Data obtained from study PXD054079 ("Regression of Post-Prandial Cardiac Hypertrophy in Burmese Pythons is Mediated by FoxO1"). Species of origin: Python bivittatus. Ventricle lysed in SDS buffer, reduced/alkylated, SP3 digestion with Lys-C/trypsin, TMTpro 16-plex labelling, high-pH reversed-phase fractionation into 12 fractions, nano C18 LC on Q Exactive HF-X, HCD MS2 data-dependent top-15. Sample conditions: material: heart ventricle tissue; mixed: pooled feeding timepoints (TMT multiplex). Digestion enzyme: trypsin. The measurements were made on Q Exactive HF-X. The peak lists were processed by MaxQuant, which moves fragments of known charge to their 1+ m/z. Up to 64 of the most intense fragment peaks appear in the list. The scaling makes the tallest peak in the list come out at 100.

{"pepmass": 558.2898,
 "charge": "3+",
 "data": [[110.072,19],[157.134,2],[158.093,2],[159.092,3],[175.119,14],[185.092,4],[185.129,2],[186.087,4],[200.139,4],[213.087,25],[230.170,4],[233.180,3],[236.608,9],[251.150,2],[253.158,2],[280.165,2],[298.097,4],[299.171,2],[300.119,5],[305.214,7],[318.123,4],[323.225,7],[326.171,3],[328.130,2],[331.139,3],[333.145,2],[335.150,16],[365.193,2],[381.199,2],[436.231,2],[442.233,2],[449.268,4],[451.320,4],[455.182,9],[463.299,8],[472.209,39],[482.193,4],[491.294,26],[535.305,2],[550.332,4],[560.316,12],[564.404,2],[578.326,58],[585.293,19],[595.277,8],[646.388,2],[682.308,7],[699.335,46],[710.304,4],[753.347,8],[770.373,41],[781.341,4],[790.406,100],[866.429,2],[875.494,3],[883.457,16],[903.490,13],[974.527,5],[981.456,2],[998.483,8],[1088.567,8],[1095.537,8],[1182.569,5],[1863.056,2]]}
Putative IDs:
  [+304.2071]-WSPDLANIHC[+57.0215]R (almost certain, 99%)
Molecular formula: C67[13C]7H114N20[15N]2O20S | Calculated mass: 1671.8476 Da | Mass error: -0.0 ppm | Explained intensity: 90% | Cleavages seen: 10 of 10 | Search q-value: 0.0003 | Taxon: Python bivittatus | Residues the ladder does not order: none
Labelled peaks:
110.072  Imm-H
157.134  int(LA-CO)
158.093  y1-NH3+
159.092  Imm-W
175.119  y1+
185.092  int(SP)
185.129  int(LA)
186.087  int(AN)
213.087  int(PD)
236.608  y3++
251.150  int(IH)
298.097  int(HC[+57.0215])
299.171  int(LAN)
300.119  int(SPD)
305.214  tag ion
318.123  y2-NH3+
326.171  int(PDL)
335.150  y2+
365.193  int(NIH)
436.231  int(ANIH)
442.233  y7++
455.182  y3-NH3+
463.299  a1+
472.209  y3+
491.294  b1+
550.332  a2+
560.316  b2-H2O+
578.326  b2+
585.293  y4+
682.308  y5-NH3+
699.335  y5+
753.347  y6-NH3+
770.373  y6+
790.406  b4+
866.429  y7-NH3+
875.494  a5+
883.457  y7+
903.490  b5+
974.527  b6+
981.456  y8-NH3+
998.483  y8+
1088.567  b7+
1095.537  y9+
1182.569  y10+